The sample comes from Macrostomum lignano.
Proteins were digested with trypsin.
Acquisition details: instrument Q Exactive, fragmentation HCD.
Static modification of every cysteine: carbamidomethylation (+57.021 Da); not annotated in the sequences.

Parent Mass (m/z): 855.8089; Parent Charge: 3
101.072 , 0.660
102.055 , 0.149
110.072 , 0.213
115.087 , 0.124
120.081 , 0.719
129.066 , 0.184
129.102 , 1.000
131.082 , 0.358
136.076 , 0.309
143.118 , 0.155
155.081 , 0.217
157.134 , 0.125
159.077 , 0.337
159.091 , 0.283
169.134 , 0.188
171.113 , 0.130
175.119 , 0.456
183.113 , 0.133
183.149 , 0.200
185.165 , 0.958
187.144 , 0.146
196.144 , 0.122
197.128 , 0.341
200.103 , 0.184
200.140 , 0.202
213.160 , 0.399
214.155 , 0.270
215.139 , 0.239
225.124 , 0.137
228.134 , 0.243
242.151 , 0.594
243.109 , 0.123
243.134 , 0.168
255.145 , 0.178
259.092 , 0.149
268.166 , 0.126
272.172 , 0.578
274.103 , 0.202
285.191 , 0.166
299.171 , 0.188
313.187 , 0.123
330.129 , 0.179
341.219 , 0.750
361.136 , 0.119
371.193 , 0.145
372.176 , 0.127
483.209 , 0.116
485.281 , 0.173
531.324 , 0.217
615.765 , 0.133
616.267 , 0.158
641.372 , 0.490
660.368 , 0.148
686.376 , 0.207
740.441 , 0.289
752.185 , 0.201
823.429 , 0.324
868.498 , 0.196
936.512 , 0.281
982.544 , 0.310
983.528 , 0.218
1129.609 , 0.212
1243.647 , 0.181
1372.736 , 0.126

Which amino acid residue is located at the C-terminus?
R = arginine.

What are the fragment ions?
- y1 +R, 175.119
- y2 +P, 272.172
- y4 +NV, 485.281
- y6 +GV, 641.372
- y7 +V, 740.441
- y9 +GA, 868.498
- y10 +N, 982.544
- y11 +F, 1129.609
- y12 +N, 1243.647
- y13 2+ +K, 686.376
- b2 +VL, 213.160
- b3 +Q, 341.219
- y2-NH3, 255.145
- y20-NH3 2+, 983.528
- a2, 185.165
- GAA internal, 200.103
- AVG internal, 228.134
- NGA internal, 243.109
- AVGA internal, 299.171
- VNV internal, 313.187
- EEA internal, 330.129
- QLE internal, 371.193
- LEE internal, 372.176
- imm Q, 101.072
- imm E, 102.055
- imm F, 120.081

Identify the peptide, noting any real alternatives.
VLQLEEAVGAAIKNFNGAVGVNVPR
Assignment confidence: confident
Apparently also in the isolation window: SADSPDDKTANQLATILYEAATLR, charge 3, m/z 855.43; its peaks: b2 159.077, b3 274.103, b4 361.136, y5 531.324, y6 660.368, y7 823.429, y8 936.512